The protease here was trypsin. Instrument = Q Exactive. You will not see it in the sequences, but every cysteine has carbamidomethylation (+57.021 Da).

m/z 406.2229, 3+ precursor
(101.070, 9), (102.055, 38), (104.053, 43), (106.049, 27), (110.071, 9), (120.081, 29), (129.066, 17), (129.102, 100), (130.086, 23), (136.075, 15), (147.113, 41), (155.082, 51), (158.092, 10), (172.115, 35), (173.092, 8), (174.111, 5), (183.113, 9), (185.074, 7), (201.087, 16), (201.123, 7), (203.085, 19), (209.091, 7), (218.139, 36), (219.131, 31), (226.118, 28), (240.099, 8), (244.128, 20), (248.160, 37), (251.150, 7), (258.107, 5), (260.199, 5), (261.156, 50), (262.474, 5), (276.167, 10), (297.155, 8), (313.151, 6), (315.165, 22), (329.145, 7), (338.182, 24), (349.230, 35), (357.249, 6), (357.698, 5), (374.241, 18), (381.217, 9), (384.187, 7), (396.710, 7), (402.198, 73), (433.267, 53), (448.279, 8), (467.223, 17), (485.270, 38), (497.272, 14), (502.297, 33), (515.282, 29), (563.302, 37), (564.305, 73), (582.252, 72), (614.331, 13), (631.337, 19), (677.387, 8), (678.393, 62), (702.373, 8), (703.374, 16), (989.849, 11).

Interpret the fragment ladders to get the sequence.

The precursor appears at m/z 406.2229 with charge 3+; its neutral mass is 1215.647 Da.

The y ions, taken from the C-terminus, build up from water plus a proton (19.018):
y1 147.113: +128.095 = K
y2 261.156: +114.043 = N
y3 374.241: +113.085 = L/I
y4 502.297: +128.056 = Q
y5 631.337: +129.040 = E
y6 702.373: +71.036 = A
Mass difference, last y ion to MH+: 514.28 = a gap (residues unknown)

The b series goes from the N-terminus, and its starting value is a proton (1.007):
b2 244.128: +243.121 = perhaps D + K, or G + W, or R + S (order unknown)
b4 402.198: +158.070 = perhaps A + S, or G + T (order unknown)
b5 515.282: +113.084 = L/I

Reading, N- to C-terminus: <243.121><158.070>LAEQLNK (unresolved stretches are given as masses). L stands for leucine or isoleucine, which have the same mass.

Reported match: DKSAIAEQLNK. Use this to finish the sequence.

The gap of 243.121 is DK, calculated 243.122.
The gap of 158.070 is SA, calculated 158.069.
Its calculated mass is 1215.646 Da, and the precursor gives 1215.647.

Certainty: almost certain
Peak assignments:
129.102  y1-H2O
402.198  b4
261.156  y2
147.113  y1
485.270  y4-NH3
102.055  immonium E
502.297  y4
515.282  b5
226.118  b2-H2O
130.086  y1-NH3
244.128  b2
631.337  y5
374.241  y3
497.272  b5-H2O
101.070  immonium Q
702.373  y6
329.145  internal AEQ
384.187  b4-H2O
313.151  b3-H2O